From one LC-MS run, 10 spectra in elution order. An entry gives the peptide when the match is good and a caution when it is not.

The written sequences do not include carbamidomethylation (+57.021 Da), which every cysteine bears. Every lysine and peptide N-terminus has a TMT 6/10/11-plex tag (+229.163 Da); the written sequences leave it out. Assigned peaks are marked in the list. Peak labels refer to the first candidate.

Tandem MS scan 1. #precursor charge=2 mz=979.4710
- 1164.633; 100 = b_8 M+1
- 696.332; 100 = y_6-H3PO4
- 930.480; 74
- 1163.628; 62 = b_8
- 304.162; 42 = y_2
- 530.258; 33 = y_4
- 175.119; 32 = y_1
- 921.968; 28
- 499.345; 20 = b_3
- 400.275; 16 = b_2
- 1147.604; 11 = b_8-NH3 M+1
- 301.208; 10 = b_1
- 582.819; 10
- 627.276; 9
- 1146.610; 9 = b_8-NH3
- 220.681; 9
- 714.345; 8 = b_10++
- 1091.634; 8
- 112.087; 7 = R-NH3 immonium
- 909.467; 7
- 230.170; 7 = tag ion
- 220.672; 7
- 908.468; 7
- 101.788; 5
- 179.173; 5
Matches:
- AVVYRETDPS[Phospho]PEER selected as M+1, probability 0.95
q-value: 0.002
Observed mass: 1956.927 Da (M+1 peak)

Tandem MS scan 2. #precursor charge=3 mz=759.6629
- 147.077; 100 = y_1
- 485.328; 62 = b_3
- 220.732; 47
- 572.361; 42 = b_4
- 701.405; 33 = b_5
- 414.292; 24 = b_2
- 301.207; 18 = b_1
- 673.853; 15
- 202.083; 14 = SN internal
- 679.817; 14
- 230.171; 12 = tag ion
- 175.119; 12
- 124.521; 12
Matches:
- ALASET[Phospho]NGTDSN[Deamidated]GSNSSNIQ, probability 0.35
- ALASET[Phospho]N[Deamidated]GTDSNGSNSSNIQ, probability 0.30
- ALASET[Phospho]NGTDSNGSN[Deamidated]SSNIQ, probability 0.05
- ALASET[Phospho]NGTDSNGSNSSN[Deamidated]IQ, probability 0.05
Observed mass: 2275.967 Da

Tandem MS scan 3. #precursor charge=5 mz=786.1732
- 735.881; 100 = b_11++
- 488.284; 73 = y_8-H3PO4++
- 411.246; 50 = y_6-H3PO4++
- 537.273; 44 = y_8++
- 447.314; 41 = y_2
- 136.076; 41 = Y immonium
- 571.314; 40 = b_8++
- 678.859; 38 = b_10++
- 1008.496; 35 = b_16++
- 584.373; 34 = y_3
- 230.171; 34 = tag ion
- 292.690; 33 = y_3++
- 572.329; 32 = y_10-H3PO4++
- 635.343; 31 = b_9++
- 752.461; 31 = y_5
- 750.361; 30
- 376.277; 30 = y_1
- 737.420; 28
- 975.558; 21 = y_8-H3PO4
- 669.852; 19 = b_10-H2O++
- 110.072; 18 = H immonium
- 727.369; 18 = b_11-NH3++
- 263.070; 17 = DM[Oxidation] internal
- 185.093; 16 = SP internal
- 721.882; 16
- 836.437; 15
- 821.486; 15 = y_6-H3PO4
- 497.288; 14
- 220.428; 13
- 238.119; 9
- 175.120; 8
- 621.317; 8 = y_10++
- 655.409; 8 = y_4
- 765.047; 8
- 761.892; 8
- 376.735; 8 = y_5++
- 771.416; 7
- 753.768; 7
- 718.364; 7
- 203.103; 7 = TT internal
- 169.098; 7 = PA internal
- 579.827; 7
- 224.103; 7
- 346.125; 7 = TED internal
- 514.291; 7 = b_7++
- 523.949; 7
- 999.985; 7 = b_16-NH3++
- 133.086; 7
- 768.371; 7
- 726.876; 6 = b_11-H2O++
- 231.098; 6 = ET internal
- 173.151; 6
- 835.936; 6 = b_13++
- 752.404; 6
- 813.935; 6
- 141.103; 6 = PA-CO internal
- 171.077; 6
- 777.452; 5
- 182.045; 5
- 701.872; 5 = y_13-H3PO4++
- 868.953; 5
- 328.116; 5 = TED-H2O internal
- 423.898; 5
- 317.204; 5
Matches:
- NRPETSLNQSNVTTEDM[Oxidation]YTN[Deamidated]GSPAPGS[Phospho]PAHAK, probability 0.75
- NRPETSLNQSNVTTEDM[Oxidation]YTNGSPAPGS[Phospho]PAHAK selected as M+1, probability 0.15
Observed mass: 3925.830 Da

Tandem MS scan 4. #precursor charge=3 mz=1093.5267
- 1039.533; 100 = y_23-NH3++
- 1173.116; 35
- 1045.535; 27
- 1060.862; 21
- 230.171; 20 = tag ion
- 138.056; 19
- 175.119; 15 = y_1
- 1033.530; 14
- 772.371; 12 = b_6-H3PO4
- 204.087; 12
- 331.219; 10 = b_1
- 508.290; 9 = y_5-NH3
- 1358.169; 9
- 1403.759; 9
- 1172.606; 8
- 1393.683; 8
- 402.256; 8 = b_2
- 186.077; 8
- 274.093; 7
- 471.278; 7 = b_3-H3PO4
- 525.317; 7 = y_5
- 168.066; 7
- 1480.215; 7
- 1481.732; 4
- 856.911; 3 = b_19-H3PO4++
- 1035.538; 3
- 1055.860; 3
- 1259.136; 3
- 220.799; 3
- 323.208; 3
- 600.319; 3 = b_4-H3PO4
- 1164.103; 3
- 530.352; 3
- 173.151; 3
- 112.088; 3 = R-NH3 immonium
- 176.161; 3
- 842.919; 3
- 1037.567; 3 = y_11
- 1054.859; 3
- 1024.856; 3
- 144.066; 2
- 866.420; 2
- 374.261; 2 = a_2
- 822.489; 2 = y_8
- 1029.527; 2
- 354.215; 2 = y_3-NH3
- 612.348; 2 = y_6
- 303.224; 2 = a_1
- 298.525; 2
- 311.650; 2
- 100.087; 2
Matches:
- TAS[Phospho]EGDGGAAGGAGTAGGRPM[Oxidation]SVAGSPLSPGPVR selected as M+1, probability 0.90
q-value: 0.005
Observed mass: 3277.558 Da (M+1 peak)

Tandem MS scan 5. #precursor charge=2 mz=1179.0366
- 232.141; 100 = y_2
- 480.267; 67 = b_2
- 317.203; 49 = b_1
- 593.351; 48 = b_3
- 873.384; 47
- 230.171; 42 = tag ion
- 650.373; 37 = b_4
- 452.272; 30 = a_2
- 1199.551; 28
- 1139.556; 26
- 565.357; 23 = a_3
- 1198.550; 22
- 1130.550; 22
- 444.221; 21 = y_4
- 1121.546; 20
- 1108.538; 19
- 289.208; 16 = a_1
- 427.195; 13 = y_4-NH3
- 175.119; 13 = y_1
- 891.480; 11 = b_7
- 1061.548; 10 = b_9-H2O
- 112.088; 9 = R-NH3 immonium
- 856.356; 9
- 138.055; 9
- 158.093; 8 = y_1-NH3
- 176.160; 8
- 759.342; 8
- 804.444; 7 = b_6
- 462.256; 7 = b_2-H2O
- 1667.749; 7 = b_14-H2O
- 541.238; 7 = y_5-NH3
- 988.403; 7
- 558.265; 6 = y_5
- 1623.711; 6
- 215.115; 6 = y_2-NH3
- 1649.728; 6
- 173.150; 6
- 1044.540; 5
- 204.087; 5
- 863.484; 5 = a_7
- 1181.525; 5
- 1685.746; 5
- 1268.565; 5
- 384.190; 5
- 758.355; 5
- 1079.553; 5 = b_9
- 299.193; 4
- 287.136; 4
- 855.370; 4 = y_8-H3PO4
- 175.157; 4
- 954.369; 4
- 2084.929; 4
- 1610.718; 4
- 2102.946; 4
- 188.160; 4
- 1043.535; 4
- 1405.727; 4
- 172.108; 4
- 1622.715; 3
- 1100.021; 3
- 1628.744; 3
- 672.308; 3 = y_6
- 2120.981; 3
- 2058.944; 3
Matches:
- SYLGPGSTSPLDNS[Phospho]NNPN[Deamidated]GR, probability 0.90
Precursor mass error: +2.2 ppm
Observed mass: 2356.059 Da

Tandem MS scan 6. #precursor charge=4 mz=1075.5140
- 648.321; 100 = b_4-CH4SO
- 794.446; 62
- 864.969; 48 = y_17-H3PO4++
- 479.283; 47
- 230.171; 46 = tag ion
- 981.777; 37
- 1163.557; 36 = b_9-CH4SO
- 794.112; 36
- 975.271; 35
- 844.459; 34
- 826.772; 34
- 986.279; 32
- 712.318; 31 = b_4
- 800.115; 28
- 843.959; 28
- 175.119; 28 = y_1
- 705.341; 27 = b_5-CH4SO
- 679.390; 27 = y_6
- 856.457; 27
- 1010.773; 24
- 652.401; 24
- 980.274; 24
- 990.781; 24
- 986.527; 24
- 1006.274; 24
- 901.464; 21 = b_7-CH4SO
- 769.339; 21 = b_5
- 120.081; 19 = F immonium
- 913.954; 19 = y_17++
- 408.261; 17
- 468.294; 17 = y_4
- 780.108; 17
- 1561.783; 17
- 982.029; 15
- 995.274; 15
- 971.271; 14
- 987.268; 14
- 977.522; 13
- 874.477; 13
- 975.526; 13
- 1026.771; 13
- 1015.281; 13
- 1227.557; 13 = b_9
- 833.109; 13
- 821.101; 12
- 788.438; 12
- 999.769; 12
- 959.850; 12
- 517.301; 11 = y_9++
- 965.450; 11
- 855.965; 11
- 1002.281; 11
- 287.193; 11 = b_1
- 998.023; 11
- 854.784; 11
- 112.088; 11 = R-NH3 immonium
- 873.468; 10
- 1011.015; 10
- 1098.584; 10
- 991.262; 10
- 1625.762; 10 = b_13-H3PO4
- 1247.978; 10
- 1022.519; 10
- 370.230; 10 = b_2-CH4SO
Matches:
- GM[Oxidation]YDGPVFDLTTT[Phospho]PKGGT[Phospho]PAGSTRGS[Phospho]PTRPNPPVR, probability 0.30
- GM[Oxidation]YDGPVFDLTTT[Phospho]PKGGT[Phospho]PAGS[Phospho]TRGSPTRPNPPVR, probability 0.10
- GM[Oxidation]YDGPVFDLTT[Phospho]TPKGGT[Phospho]PAGSTRGS[Phospho]PTRPNPPVR, probability 0.10
- GM[Oxidation]YDGPVFDLT[Phospho]TTPKGGT[Phospho]PAGSTRGS[Phospho]PTRPNPPVR, probability 0.10
Observed mass: 4298.027 Da

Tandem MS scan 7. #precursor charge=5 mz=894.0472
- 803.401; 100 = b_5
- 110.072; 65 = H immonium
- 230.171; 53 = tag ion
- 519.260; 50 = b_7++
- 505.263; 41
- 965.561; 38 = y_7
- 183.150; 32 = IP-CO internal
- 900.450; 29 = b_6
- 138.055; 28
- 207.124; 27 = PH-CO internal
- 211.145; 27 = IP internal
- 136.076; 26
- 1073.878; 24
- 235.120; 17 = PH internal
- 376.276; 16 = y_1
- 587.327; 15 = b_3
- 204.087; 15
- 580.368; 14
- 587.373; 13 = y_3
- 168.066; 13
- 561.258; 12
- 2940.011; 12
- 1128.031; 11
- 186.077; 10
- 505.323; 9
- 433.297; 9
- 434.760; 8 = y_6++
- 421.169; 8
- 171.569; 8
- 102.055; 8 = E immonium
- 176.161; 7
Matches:
- IEDSEPHIPLIDDTDAEDDAPTKRNSS[Phospho]PPPSPNK selected as M+1, probability 0.30
- IEDSEPHIPLIDDTDAEDDAPTKRNS[Phospho]SPPPSPNK selected as M+1, probability 0.10
- IEDSEPHIPLIDDT[Phospho]DAEDDAPTKRNSSPPPSPNK selected as M+1, probability 0.05
- IEDSEPHIPLIDDTDAEDDAPT[Phospho]KRNSSPPPSPNK selected as M+1, probability 0.05
Observed mass: 4465.200 Da (M+1 peak)

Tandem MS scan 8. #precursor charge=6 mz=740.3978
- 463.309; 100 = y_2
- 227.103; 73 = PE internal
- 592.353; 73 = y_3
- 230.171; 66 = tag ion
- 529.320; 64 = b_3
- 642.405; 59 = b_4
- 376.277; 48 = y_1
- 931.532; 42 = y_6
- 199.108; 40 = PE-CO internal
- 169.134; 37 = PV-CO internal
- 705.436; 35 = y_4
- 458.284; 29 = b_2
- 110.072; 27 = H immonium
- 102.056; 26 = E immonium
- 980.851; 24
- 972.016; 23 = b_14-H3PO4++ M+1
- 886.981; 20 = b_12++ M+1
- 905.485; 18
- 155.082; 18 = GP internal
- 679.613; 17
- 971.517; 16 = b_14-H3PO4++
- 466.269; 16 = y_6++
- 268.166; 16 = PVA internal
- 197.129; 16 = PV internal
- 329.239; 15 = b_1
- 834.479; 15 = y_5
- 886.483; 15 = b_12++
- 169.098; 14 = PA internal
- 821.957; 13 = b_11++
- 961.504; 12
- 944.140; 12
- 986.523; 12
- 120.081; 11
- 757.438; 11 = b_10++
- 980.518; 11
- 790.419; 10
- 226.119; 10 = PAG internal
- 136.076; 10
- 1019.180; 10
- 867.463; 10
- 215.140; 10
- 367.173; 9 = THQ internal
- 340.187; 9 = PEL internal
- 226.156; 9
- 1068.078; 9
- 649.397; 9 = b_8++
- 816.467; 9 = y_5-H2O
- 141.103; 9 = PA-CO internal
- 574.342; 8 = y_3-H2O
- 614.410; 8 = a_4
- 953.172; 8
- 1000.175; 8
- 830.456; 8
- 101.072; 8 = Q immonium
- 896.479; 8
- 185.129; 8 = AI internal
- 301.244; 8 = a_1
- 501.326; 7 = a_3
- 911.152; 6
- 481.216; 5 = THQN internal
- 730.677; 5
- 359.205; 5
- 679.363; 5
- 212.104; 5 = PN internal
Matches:
- VEAIPNSKSEEETS[Phospho]PLVTHQNPAGPVAIAPELESK selected as M+1, probability 0.70
- VEAIPNSKSEEET[Phospho]SPLVTHQNPAGPVAIAPELESK selected as M+1, probability 0.10
- VEAIPNSKSEEETSPLVT[Phospho]HQNPAGPVAIAPELESK selected as M+1, probability 0.10
Observed mass: 4436.343 Da (M+1 peak)

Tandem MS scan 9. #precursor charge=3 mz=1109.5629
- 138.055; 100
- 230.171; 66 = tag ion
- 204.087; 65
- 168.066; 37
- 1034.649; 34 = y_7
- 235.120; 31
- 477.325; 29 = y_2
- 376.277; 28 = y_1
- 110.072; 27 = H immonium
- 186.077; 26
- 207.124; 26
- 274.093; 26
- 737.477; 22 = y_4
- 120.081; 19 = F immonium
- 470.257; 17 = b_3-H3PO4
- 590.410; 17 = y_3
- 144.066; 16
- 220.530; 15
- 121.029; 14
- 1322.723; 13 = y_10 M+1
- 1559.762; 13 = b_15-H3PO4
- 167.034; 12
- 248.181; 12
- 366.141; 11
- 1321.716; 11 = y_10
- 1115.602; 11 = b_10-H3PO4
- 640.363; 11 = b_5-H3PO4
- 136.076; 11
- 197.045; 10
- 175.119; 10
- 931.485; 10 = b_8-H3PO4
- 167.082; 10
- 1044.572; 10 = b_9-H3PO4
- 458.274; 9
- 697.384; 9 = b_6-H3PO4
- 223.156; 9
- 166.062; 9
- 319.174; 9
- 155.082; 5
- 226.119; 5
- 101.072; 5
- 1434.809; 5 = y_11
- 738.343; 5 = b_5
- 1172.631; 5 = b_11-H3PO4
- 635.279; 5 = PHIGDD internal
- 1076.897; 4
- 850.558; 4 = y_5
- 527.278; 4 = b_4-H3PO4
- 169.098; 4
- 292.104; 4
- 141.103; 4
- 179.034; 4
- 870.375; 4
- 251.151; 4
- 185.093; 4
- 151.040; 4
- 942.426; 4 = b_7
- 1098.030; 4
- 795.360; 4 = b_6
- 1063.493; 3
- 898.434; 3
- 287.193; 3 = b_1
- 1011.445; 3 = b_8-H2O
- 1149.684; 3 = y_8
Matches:
- GNS[Phospho]GLGFSIAGGTDNPHIGDDPSIFITK selected as M+1, probability 0.95
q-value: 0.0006
Observed mass: 3325.667 Da (M+1 peak)

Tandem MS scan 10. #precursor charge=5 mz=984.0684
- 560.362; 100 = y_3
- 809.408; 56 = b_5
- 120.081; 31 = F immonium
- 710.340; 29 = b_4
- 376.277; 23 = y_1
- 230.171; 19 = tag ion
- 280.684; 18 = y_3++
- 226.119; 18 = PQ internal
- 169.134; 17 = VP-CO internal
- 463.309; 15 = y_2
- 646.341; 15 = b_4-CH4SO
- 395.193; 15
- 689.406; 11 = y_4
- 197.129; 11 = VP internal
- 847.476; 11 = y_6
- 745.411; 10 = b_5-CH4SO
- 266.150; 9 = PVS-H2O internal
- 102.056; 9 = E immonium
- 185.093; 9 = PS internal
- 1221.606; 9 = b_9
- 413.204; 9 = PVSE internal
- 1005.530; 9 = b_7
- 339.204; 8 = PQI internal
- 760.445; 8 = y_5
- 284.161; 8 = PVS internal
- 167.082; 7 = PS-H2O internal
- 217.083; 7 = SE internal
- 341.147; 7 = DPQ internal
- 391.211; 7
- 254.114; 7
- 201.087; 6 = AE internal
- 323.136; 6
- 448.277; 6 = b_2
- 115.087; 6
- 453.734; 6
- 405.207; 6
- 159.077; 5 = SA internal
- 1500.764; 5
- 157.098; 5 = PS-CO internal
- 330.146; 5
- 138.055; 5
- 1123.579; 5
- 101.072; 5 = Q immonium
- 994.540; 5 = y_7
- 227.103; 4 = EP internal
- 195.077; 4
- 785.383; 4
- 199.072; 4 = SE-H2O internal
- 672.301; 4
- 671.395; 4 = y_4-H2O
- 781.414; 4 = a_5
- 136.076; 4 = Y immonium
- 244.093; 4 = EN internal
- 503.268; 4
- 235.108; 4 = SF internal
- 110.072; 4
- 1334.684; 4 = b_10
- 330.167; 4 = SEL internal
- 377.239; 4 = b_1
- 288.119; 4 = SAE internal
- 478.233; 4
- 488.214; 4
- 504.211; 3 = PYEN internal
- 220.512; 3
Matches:
- FAM[Oxidation]DVPVSELAETDENSDPQIIS[Phospho]PYENVPSSSFFSAEPSK selected as M+1, probability 0.35
- FAM[Oxidation]DVPVSELAETDENSDPQIISPYENVPSS[Phospho]SFFSAEPSK selected as M+1, probability 0.10
- FAM[Oxidation]DVPVSELAETDENSDPQIISPYENVPSSS[Phospho]FFSAEPSK selected as M+1, probability 0.10
- FAM[Oxidation]DVPVSELAETDENSDPQIISPYENVPS[Phospho]SSFFSAEPSK selected as M+1, probability 0.10
Observed mass: 4915.306 Da (M+1 peak)

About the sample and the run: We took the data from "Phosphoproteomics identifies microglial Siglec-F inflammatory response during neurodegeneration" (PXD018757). Sample origin: Mus musculus. Urea lysis, trypsin digestion, TMT 6/10-plex labelling, pTyr IP plus IMAC, pSer/pThr motif IP, high-pH fractionation, Fe-NTA; nanoLC-MS/MS on Q Exactive Plus/HF-X Orbitrap, HCD. Conditions of this sample: method: TMT labelled, phosphopeptide enrichment, LC-MS/MS. Protease used: trypsin. MS/MS fragmentation: HCD.